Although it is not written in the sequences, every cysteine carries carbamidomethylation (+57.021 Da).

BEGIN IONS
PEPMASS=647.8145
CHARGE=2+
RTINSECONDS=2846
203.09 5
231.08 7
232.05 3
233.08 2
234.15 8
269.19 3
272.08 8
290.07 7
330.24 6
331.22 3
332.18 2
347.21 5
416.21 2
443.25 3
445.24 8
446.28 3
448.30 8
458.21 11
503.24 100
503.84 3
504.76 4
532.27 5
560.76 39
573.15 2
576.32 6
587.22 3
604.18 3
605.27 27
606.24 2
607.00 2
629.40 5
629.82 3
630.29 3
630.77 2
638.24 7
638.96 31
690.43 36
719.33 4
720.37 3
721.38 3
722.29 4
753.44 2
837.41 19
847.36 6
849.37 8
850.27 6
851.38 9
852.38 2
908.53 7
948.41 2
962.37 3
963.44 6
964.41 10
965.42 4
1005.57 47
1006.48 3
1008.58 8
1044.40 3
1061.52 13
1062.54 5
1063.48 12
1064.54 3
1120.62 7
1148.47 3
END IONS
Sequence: SSDPAFNQTLSK - 0.99
Monoisotopic mass: 1293.6201 Da
Intensity explained: 72%
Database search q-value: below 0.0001
Source protein: AP-2 complex subunit alpha (AB1Y20_018415, A0AB34JRK4)
Protein positions: 967-978
Neutral mass: 1293.614 Da
Order taken from the database: none
Explained peaks: y2 (234.15); y3 (347.21); y4 (448.30); y5 (576.32); y6 (690.43); y7 (837.41); y8 (908.53); y9 (1005.57); y9^2 (503.24); y10 (1120.62); y10^2 (560.76); b3 (290.07); b5 (458.21); b6 (605.27); b7 (719.33); b8 (847.36); b9 (948.41); b10 (1061.52); b11 (1148.47); y3-17 (330.24); b3-18 (272.08); b6-18 (587.22); b10-17 (1044.40); parent-18^2 (638.96); b6 13C (606.24); y9 13C (1006.48); b10 13C (1062.54)

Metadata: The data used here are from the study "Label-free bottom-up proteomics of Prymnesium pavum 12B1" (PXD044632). This sample is of Prymnesium parvum origin. The sample: strain: 12B1; material: lyophilized cell pellet; extract: tryptic peptides (urea/SDS lysate). Enzyme: trypsin. Instrument = Orbitrap Fusion; fragmentation = CID. The fragment scans are low resolution (about ±0.5 m/z).